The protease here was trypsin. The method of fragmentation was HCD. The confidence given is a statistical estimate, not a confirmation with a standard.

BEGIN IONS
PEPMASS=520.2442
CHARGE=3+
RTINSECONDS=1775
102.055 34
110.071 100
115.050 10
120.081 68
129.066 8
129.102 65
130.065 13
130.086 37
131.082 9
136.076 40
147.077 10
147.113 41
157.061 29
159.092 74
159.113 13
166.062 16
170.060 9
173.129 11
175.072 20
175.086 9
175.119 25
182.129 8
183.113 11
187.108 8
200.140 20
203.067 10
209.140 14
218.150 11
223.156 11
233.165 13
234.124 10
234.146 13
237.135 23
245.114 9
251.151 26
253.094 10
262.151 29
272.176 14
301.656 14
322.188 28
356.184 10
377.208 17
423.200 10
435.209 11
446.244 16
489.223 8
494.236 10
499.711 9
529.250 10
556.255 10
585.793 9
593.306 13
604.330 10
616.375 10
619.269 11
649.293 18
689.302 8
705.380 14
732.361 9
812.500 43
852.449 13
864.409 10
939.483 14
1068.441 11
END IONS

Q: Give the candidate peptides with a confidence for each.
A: SDWLTSHIDENNK
Chance of being right: 99%

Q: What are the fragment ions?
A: 102.055 [imm. E], 110.071 [imm. H], 129.102 [y1-H2O], 130.086 [y1-NH3], 131.082 [y2 2+], 147.113 [y1], 159.092 [imm. W], 175.072 [a2], 203.067 [b2], 435.209 [y7 2+], 529.250 [y9 2+], 585.793 [y10 2+], 619.269 [y5]

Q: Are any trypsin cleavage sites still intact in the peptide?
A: Missed sites: 0.

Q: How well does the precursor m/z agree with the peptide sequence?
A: Calculated m/z: 520.2426; error: +3.1 ppm.

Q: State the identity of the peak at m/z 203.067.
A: Peak at m/z 203.067, assigned b2: the first 2 residues (SD), charge 1+.